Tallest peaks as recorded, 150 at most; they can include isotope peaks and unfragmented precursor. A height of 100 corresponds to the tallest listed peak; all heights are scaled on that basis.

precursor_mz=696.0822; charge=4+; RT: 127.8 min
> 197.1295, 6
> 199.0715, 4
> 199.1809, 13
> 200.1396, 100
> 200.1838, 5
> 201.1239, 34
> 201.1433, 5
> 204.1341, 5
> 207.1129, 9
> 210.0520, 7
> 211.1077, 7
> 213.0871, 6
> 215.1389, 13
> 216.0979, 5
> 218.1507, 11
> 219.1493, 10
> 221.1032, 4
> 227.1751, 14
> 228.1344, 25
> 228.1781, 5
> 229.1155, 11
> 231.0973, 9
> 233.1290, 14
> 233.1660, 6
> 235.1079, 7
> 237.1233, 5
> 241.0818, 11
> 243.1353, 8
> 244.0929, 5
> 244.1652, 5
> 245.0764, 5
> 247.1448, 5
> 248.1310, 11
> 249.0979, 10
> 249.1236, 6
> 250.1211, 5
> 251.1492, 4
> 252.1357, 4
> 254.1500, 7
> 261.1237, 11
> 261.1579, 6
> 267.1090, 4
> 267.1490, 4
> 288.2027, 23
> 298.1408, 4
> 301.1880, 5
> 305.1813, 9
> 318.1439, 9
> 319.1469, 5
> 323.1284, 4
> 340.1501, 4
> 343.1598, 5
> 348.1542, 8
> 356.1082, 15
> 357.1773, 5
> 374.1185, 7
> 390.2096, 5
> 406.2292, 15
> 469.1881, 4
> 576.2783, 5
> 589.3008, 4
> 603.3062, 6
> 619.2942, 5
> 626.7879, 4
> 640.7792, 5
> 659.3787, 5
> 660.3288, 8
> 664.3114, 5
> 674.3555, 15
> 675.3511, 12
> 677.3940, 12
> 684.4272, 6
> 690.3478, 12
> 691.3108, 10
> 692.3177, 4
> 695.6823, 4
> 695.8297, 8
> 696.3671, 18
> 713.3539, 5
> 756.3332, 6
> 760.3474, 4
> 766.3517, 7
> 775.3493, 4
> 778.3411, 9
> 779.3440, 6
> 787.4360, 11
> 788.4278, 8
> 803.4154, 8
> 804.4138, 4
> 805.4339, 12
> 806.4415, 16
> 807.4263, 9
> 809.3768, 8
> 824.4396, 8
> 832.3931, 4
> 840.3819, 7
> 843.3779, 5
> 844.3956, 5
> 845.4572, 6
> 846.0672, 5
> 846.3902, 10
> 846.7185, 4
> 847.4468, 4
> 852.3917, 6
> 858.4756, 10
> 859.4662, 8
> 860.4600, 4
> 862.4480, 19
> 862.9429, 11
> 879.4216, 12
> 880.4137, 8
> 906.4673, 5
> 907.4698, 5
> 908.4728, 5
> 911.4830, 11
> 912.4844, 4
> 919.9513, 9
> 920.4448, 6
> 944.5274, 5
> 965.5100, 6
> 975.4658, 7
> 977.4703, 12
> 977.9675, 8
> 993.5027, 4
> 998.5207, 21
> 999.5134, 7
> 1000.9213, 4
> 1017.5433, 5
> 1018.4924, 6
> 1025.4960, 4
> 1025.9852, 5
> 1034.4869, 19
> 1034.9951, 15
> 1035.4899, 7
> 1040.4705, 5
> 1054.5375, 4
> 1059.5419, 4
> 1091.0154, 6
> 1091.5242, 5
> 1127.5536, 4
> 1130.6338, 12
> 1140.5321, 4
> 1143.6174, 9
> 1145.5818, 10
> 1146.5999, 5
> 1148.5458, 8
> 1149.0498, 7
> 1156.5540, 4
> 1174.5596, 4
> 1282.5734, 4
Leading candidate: NIEEDLNDDGLRDHFSSFGTITSAK - high, 99%
Chemical formula: C118H181N33O45
Precursor error: +3.9 ppm
Explained intensity: 39%
Bond coverage: 16 of 24
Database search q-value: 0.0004
From protein: Polyadenylate-binding protein (pab-2, Q19579)
Taxon: Caenorhabditis elegans
Precursor neutral mass: 2780.300 Da
Stretches of unproven order: N1-I2, G10-H14, G19-I21, A24-K25
Annotated peaks: 200.1396 = a2, 201.1239 = y2-NH3, 201.1433 = a2+i, 211.1077 = b2-NH3, 218.1507 = y2, 228.1344 = b2, 305.1813 = y3, 340.1501 = b3-NH3, 343.1598 = int. DLN, 356.1082 = int. EED-H2O, 357.1773 = b3, 374.1185 = int. EED, 406.2292 = y4, 469.1881 = b4-NH3, 659.3787 = y7-H2O, 677.3940 = y7, 806.4415 = y8-H2O, 807.4263 = y8-NH3, 824.4396 = y8, 862.4480 = y16²⁺, 862.9429 = y16²⁺+i, 911.4830 = y9, 912.4844 = y9+i, 919.9513 = y17²⁺, 920.4448 = y17²⁺+i, 977.4703 = y18²⁺, 977.9675 = y18²⁺+i, 998.5207 = y10, 1025.4960 = y19-H2O²⁺, 1025.9852 = y19-NH3²⁺, 1034.4869 = y19²⁺, 1034.9951 = y19²⁺+i, 1035.4899 = y19²⁺+2i, 1091.0154 = y20²⁺, 1091.5242 = y20²⁺+i, 1145.5818 = y11, 1148.5458 = y21²⁺, 1149.0498 = y21²⁺+i, 1282.5734 = b23²⁺

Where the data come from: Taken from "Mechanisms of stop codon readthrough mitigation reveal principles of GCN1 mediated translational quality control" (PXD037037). The study's record names Caenorhabditis elegans and Homo sapiens. Enzyme used for proteolysis: trypsin. The measurements used Q Exactive HF as the mass spectrometer and HCD for fragmentation.